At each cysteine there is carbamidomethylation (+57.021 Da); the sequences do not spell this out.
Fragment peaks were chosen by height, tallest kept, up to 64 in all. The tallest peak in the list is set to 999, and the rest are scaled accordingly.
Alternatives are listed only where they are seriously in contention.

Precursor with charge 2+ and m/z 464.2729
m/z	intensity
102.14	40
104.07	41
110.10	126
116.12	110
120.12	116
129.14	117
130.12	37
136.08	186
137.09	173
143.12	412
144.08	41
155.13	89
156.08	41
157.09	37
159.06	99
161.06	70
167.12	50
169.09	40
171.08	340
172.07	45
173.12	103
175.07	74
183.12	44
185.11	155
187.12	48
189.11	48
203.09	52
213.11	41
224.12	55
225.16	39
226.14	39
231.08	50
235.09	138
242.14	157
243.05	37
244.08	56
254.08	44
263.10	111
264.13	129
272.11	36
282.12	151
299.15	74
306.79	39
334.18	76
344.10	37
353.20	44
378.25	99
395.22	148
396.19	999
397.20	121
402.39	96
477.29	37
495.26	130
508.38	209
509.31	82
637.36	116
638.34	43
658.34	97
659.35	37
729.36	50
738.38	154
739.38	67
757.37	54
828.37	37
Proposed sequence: VAVYVPGSK(+8)
Certainty: 0.99
Modified residues: a heavy SILAC label on K9
Theoretical neutral mass: 926.5317 Da
Precursor mass error: -0.5 ppm
Explained intensity: 45%
Bonds covered: 7 of 8
From protein: Eukaryotic translation initiation factor 2A (EIF2A, Q9BY44)
Location: 184-192
Protein's organism: Homo sapiens
Order not fixed by the main ion series: G7-S8
Ion assignments:
102.14	40	n/a
104.07	41	n/a
110.10	126	n/a
116.12	110	n/a
120.12	116	n/a
129.14	117	n/a
130.12	37	n/a
136.08	186	immonium Y
137.09	173	n/a
143.12	412	a2
144.08	41	n/a
155.13	89	y1
156.08	41	n/a
157.09	37	n/a
159.06	99	n/a
161.06	70	n/a
167.12	50	n/a
169.09	40	n/a
171.08	340	b2
172.07	45	n/a
173.12	103	n/a
175.07	74	n/a
183.12	44	n/a
185.11	155	n/a
187.12	48	n/a
189.11	48	n/a
203.09	52	n/a
213.11	41	n/a
224.12	55	y2-H2O
225.16	39	n/a
226.14	39	n/a
231.08	50	n/a
235.09	138	n/a
242.14	157	y2 or a3
243.05	37	n/a
244.08	56	n/a
254.08	44	n/a
263.10	111	n/a
264.13	129	n/a
272.11	36	n/a
282.12	151	y3-NH3
299.15	74	y3
306.79	39	n/a
334.18	76	n/a
344.10	37	n/a
353.20	44	n/a
378.25	99	n/a
395.22	148	n/a
396.19	999	y4
397.20	121	y4 isotope
402.39	96	n/a
477.29	37	y5-H2O
495.26	130	y5
508.38	209	n/a
509.31	82	n/a
637.36	116	n/a
638.34	43	n/a
658.34	97	y6
659.35	37	y6 isotope
729.36	50	n/a
738.38	154	n/a
739.38	67	n/a
757.37	54	y7
828.37	37	y8

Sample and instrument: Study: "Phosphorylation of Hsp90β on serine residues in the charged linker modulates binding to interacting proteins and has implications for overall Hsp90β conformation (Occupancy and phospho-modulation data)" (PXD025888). Sample organism: Homo sapiens. The instrument was Orbitrap Fusion. Fragment tolerance: 0.5 m/z.